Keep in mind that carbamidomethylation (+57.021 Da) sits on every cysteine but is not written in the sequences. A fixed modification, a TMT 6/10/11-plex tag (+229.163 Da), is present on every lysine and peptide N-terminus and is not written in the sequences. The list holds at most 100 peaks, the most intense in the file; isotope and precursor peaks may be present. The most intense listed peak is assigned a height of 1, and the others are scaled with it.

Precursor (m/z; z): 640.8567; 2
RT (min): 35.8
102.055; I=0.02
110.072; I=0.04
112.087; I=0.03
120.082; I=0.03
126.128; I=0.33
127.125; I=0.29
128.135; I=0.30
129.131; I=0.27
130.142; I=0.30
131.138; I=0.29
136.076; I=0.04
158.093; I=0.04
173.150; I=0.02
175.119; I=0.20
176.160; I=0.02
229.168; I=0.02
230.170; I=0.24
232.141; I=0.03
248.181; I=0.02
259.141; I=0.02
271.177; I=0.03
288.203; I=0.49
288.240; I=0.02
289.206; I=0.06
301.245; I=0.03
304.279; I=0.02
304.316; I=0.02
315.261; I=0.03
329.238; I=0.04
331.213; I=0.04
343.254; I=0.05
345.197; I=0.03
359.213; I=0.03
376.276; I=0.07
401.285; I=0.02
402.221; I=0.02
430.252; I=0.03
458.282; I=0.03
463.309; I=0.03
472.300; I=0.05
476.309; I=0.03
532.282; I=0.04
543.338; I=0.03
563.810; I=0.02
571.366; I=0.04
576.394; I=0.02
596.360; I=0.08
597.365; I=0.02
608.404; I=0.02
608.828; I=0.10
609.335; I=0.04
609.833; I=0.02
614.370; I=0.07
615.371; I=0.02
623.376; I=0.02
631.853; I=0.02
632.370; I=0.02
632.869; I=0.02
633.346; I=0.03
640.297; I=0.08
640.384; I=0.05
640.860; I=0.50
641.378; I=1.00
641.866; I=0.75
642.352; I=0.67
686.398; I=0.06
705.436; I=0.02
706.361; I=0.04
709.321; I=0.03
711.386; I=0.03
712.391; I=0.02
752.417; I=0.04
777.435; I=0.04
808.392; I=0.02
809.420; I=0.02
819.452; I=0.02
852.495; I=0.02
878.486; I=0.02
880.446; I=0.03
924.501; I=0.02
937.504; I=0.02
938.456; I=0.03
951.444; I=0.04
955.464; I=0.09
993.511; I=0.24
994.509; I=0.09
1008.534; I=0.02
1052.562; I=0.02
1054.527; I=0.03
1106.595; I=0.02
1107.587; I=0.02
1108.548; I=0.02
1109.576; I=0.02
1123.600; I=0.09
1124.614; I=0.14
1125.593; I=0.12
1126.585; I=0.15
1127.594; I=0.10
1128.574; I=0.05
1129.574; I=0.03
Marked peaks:
102.06: immonium E
112.09: immonium R-NH3
126.13: reporter ion
127.13: reporter ion
128.14: reporter ion
129.13: reporter ion
130.14: reporter ion
131.14: reporter ion
136.08: immonium Y
158.09: y1-NH3
175.12: y1
230.17: tag ion
271.18: y2-NH3
288.20: y2
289.21: y2 13C
315.26: a1
343.25: b1
472.30: b2
543.34: b3
596.36: b4-H2O
597.37: b4-H2O 13C
614.37: b4
615.37: b4 13C
631.85: parent-H2O(2+)
640.86: parent(2+)
777.44: b5
809.42: y7
878.49: b6
938.46: y8
993.51: b7
994.51: b7 13C
1106.60: b8
Peptide call: LEAAYTDLR
Probability correct: 99%
Molecular formula: C54[13C]4H94N13[15N]O18; Mass error: +1.0 ppm; Explained intensity: 47%; Bonds covered: 8 of 8; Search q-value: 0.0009; Precursor neutral mass: 1279.699 Da
Probably mixed in: EAFEISK, 2+, precursor 641.38. Ions: y1 376.28, b2 430.25, y2 463.31, y3 576.39, y4 705.44, b4 706.36, b5 819.45

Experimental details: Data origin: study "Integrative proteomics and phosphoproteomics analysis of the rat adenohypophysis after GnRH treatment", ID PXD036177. Organism of origin: Rattus norvegicus. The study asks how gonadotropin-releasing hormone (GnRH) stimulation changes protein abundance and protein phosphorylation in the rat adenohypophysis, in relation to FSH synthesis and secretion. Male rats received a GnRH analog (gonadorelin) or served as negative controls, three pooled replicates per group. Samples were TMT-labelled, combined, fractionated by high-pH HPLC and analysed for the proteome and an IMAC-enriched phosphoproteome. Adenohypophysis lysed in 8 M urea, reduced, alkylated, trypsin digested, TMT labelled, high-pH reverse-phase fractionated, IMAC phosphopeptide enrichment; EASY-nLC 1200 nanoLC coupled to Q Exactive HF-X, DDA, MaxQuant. Recorded for this sample: material: adenohypophysis; multiplexed conditions: negative control and GnRH (gonadorelin) treated. The sample was digested using trypsin. Fragmentation by HCD.